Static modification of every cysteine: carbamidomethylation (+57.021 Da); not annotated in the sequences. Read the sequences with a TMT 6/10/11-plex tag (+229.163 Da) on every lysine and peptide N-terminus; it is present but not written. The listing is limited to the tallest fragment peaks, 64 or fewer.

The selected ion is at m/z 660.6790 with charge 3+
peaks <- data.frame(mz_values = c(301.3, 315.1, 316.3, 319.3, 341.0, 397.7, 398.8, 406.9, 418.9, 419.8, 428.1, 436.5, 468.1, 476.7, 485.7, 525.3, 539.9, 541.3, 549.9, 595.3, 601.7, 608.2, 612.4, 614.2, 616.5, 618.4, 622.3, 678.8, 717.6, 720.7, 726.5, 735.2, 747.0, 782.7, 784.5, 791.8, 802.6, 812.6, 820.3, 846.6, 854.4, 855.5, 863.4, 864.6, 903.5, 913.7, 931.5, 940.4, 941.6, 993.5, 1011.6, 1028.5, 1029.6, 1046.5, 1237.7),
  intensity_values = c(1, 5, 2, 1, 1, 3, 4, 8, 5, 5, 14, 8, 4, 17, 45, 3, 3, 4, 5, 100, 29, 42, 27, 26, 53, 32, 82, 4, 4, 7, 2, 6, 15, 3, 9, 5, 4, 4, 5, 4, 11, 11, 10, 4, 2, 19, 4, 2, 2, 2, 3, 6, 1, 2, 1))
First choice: GRAPS[Phospho]RDEGSLLLGSR
Probability correct: 0.95
Other possibilities: none in contention
Modified residues: phosphorylation on S5 | Elemental formula: C76[13C]4H140N26[15N]O29P | Calculated monoisotopic mass: 1979.0152 Da | Mass error: -0.0 ppm | Source protein: Leucine-rich repeat-containing protein 41 (LRRC41, Q15345) | Position in protein: 272-287
Identified fragments: 418.9 b6-H3PO4++ | 476.7 b7-H3PO4++ | 525.3 b7++ | 601.7 y11++ | 618.4 b9++ | 720.7 y14-H3PO4++ | 782.7 b13-H3PO4++ | 784.5 y8-H2O | 802.6 y8 | 854.4 b15-H3PO4++ | 903.5 b15++ | 931.5 y9 | 1028.5 y10-H2O | 1029.6 y10-H2O isotope | 1046.5 y10

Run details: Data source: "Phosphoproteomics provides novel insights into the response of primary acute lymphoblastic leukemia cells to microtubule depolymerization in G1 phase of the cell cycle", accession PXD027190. The sample derives from Homo sapiens. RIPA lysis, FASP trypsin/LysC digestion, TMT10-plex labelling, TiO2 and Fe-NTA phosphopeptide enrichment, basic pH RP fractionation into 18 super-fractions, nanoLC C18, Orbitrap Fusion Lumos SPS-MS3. Conditions of this sample: strain: ALL-5 primary acute lymphoblastic leukemia cells; material: cells (G1 phase, elutriated); health: acute lymphoblastic leukemia; medium: Iscove's Modified Dulbecco's Medium with supplements; extract: phosphopeptide enriched (TiO2 and Fe-NTA). Digestion enzyme: trypsin. Acquisition was done on Orbitrap Fusion Lumos. Fragment tolerance: 0.5 m/z.